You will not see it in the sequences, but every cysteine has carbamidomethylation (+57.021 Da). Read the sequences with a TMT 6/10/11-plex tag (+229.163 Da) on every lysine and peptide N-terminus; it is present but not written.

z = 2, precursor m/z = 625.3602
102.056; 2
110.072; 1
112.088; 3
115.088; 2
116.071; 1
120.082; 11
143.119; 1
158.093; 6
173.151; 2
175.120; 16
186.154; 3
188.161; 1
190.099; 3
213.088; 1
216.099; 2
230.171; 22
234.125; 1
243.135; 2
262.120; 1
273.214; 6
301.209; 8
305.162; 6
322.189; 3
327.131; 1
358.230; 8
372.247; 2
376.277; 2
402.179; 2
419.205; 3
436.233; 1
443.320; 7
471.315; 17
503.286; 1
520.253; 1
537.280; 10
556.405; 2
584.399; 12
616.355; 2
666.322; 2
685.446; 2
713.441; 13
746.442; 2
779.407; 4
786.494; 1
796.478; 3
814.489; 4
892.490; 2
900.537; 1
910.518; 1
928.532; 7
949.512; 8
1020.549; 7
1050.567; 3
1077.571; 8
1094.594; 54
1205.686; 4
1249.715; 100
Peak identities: 175.120 y1+, 322.189 y2+, 436.233 y3+, 537.280 y4+, 666.322 y5+, 779.407 y6+, 892.490 y7+, 949.512 y8+, 301.209 b1+, 358.230 b2+, 471.315 b3+, 584.399 b4+, 713.441 b5+, 814.489 b6+, 928.532 b7+, 158.093 y1-NH3+, 305.162 y2-NH3+, 419.205 y3-NH3+, 520.253 y4-NH3+, 796.478 b6-H2O+, 910.518 b7-H2O+, 273.214 a1+, 443.320 a3+, 556.405 a4+, 685.446 a5+, 786.494 a6+, 900.537 a7+, 616.355 precursor-H2O++, 1249.715 precursor+, 102.056 immonium E, 112.088 immonium R-NH3, 120.082 immonium F, 230.171 intact tag
Assignment: AGIIETNFR (confident)
Modified residues: only the fixed ones
Elemental formula: C53[13C]4H93N14[15N]O16
Precursor mass error: +2.3 ppm
Bonds covered: 8 of 8
Source protein: Ketol-acid reductoisomerase (NADP(+)) (ilvC, Q0KCU2)
Protein positions: 176-184
Protein's organism: Cupriavidus necator

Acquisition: The biological source of the sample is Cupriavidus necator H16. The sample: strain: H16; material: cells. Digest: trypsin. The data come from Q Exactive. Peaks come from MaxQuant's processed lists, in which most multiply charged fragments are given as 1+.